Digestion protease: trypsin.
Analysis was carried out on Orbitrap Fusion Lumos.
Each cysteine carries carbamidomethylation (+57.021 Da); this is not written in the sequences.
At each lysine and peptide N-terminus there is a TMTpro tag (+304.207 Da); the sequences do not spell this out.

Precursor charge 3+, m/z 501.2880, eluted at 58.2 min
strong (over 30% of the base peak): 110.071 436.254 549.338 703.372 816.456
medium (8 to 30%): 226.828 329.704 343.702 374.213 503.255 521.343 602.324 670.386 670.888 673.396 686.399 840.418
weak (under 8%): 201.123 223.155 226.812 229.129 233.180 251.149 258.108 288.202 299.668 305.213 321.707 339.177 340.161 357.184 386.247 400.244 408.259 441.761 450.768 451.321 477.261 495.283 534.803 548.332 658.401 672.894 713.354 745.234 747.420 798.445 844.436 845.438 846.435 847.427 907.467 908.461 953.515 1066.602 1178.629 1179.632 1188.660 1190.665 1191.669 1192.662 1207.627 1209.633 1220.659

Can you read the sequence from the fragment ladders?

The precursor ion at m/z 501.2880 carries charge 3+, so its neutral mass is 1500.842 Da.

y series, read from the C-terminus, beginning at water plus a proton (19.018):
y? 374.213: +355.195 = an unread stretch
y? 503.255: +129.042 = E
y? 602.324: +99.069 = V
y? 703.372: +101.048 = T
y? 816.456: +113.084 = L/I
y? 953.515: +137.059 = H
y? 1066.602: +113.087 = L/I
MH+ minus the last y ion: 435.25 = M with the terminal +304.21

The b ions, taken from the N-terminus, build up from a proton (1.007):
b1 436.254: +435.247 = M with the terminal +304.21
b2 549.338: +113.084 = L/I
b3 686.399: +137.061 = H

Combined: MLHLTVE[gap 355.195]. These steps give only the mass of each gap. I and L are not distinguished.

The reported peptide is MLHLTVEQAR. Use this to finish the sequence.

QAR accounts for the 355.195 gap (calc. 355.197).
Calculated mass 1500.841 Da; observed 1500.842 Da.

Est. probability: 99%
Peak annotations:
110.07: imm H
201.12: int. TV
223.16: int. LH-CO
229.13: y2-NH3
251.15: int. LH
258.11: int. EQ
305.21: cleaved tag
343.70: b3^2
357.18: y3-NH3
374.21: y3
400.24: b4^2
408.26: a1
436.25: b1
441.76: b5-H2O^2
450.77: b5^2
477.26: y8^2
495.28: p-H2O^3
503.26: y4
521.34: a2
549.34: b2
602.32: y5
658.40: a3
686.40: b3
703.37: y6
798.45: y7-H2O
816.46: y7
953.52: y8
1066.60: y9